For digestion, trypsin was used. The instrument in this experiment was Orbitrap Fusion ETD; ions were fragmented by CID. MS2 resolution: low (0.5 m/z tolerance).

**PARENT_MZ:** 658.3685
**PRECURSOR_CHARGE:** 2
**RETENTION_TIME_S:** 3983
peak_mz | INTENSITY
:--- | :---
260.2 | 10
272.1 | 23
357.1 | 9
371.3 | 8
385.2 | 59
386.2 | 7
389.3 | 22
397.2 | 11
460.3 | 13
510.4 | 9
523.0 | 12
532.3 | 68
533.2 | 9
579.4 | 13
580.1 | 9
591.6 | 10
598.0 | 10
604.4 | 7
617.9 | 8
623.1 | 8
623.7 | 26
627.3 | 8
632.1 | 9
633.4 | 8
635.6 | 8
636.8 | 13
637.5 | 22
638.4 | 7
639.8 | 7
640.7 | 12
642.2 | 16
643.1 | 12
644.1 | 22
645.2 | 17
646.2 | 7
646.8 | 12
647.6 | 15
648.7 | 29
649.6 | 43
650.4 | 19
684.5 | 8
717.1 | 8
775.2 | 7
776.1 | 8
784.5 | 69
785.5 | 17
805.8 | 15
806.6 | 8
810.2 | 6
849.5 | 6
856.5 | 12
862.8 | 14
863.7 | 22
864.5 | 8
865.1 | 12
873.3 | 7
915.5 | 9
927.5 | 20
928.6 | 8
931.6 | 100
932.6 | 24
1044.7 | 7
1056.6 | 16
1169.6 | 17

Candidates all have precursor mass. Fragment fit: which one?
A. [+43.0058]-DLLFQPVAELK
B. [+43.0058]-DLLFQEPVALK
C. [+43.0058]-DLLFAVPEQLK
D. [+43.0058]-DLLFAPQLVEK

(A)
Count of matched b and y ions: 15 for A, 11 for B, 13 for C and 10 for D.

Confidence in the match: probable, 90%
Fragment ions:
260.2 y2+
272.1 b2+
385.2 b3+
386.2 b3+ M+1
389.3 y3+
460.3 y4+
523.0 y9++
532.3 b4+
533.2 b4+ M+1
579.4 y10++
642.2 b5-H2O+
649.6 precursor-H2O++
784.5 y7+
785.5 y7+ M+1
856.5 b7+
927.5 b8+
928.6 b8+ M+1
931.6 y8+
932.6 y8+ M+1
1044.7 y9+
1056.6 b9+
1169.6 b10+